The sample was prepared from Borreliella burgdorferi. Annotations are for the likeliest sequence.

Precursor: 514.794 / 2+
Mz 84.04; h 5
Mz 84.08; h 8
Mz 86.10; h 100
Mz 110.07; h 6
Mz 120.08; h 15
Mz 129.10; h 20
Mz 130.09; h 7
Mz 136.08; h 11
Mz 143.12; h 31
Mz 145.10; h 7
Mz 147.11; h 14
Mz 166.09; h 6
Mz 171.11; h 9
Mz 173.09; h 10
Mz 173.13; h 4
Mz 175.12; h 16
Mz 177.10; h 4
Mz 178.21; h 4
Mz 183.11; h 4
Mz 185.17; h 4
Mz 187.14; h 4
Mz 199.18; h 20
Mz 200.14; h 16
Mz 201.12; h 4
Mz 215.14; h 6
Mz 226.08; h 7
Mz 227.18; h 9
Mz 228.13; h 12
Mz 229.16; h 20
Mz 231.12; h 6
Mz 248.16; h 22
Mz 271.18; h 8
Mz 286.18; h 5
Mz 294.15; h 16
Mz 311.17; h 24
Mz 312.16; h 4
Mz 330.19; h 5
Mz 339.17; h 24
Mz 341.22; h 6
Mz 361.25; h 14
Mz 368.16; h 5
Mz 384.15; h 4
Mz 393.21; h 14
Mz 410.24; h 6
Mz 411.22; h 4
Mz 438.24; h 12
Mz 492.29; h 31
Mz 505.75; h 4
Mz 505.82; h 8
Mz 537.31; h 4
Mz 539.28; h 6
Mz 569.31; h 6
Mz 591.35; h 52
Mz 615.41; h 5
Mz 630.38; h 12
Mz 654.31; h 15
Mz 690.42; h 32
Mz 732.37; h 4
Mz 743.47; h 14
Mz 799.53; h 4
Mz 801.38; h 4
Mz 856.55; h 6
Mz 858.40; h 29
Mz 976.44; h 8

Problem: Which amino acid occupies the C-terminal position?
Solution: Lysine [K].

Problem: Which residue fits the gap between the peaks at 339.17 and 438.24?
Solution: The interval measures 99.07 and matches valine (V), residue mass 99.07.

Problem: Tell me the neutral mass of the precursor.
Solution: 1027.573 Da. Working: subtract the proton mass 1.00728 from the m/z, then multiply by 2.

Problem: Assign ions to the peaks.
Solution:
y1+ +K	147.11
y2+ +T	248.16
y3+ +L	361.25
y4+ +M	492.29
y5+ +V	591.35
y6+ +V	690.42
b2+ +(-18.01)-EN	226.08
b3+ +I	339.17
b4+ +V	438.24
b5+ +V	537.31
y1-H2O+	129.10
y1-NH3+	130.09
a1+	84.04
a3+	311.17
a4+	410.24
int LT-CO	187.14
int NI-CO	200.14
int LT	215.14
int NI	228.13
int VM	231.12
int VVM	330.19
Imm-K-NH3	84.08
Imm-L/I	86.10

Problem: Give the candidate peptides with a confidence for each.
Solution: (-18.01)-ENIVVMLTK
ID confidence: 0.99

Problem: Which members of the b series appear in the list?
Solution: b2, b3, b4 and b5.

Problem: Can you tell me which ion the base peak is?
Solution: m/z 86.10: Imm-L/I, the immonium ion of leucine or isoleucine.